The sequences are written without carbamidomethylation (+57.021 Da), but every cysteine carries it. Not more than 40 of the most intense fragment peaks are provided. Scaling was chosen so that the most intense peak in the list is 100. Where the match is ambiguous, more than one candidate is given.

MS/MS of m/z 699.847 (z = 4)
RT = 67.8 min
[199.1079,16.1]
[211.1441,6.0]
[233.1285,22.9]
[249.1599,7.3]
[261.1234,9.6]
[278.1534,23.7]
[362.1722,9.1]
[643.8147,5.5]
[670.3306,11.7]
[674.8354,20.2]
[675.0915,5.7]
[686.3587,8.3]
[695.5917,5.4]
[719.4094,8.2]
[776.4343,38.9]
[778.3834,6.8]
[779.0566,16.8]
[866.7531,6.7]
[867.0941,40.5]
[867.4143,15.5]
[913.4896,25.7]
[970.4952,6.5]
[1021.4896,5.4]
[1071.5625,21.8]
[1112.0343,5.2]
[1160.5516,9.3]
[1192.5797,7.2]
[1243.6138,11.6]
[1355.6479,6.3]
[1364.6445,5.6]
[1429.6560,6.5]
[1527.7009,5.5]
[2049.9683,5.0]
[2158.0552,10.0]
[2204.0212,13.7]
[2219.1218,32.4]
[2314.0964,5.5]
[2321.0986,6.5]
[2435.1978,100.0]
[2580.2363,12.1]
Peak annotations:
y2 +MK: 278.1534
y7: 719.4094
y8 +G: 776.4343
y9 +H: 913.4896
y10 +G: 970.4952
y11 +T: 1071.5625
y13 +GD: 1243.6138
y15 +AD: 1429.6560
y21: 2219.1218
y23 +TD: 2435.1978
y24³⁺ +Y: 866.7531
b2 +TP: 199.1079
b3 +Y: 362.1722
y2-NH3: 261.1234
y24-H2O: 2580.2363
prec-NH3⁴⁺: 695.5917
PI internal: 211.1441
Likeliest peptide: TPYTDYFRPIIADGDTGHGGLTAVMK
Probability: 0.90
Elemental formula: C125H190N32O39S; Monoisotopic mass: 2795.3589 Da; Share of listed intensity explained: 58%; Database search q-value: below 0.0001; Neutral mass: 2795.359 Da

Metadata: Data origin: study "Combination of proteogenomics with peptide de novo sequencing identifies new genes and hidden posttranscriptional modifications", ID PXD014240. The sample originates from Sordaria macrospora. The proteins had been digested by trypsin.